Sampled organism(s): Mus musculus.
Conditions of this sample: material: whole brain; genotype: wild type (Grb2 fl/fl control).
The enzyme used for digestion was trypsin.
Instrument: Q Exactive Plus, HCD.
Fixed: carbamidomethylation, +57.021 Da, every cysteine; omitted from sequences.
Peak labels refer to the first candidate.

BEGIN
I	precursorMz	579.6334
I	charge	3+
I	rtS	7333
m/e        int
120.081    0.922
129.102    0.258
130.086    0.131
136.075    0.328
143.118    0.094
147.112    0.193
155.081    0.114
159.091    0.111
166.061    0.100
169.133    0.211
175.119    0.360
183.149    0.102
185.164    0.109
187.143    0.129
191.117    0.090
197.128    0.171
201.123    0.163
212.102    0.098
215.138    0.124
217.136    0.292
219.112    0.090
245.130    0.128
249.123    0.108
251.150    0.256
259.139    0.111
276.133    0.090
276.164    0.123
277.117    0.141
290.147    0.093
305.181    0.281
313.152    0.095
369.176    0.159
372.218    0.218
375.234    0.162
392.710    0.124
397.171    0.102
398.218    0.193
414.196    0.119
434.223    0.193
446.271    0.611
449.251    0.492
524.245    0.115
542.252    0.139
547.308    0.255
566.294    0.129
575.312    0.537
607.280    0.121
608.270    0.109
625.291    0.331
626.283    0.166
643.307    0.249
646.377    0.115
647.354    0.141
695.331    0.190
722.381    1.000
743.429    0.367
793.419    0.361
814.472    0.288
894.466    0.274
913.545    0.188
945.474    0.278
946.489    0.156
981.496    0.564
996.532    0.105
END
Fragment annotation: 175.119 [y1] | 276.164 [y2] | 375.234 [y3] | 446.271 [y4] | 575.312 [y5] | 722.381 [y6] | 793.419 [y7] | 894.466 [y8] | 981.496 [y9] | 414.196 [b4] | 542.252 [b5] | 643.307 [b6] | 259.139 [y2-NH3] | 397.171 [b4-NH3] | 524.245 [b5-H2O] | 625.291 [b6-H2O] | 187.143 [internal TL-CO] | 191.117 [internal AF-CO] | 197.128 [internal TL-H2O] | 201.123 [internal LS] | 215.138 [internal TL] | 219.112 [internal AF] | 249.123 [internal FE-CO] | 277.117 [internal FE] | 120.081 [immonium F]
Proposed peptides:
1) QADVQTLSTAFEAVTR (0.99)
Chemical formula: C74H121N21O27
Theoretical neutral mass: 1735.8741 Da
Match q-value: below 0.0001
Protein: Membrane-associated phosphatidylinositol transfer protein 1 (Pitpnm1, O35954)
Location: 450-465
Taxon: Mus musculus
Residues the ladder does not order: Q1-V4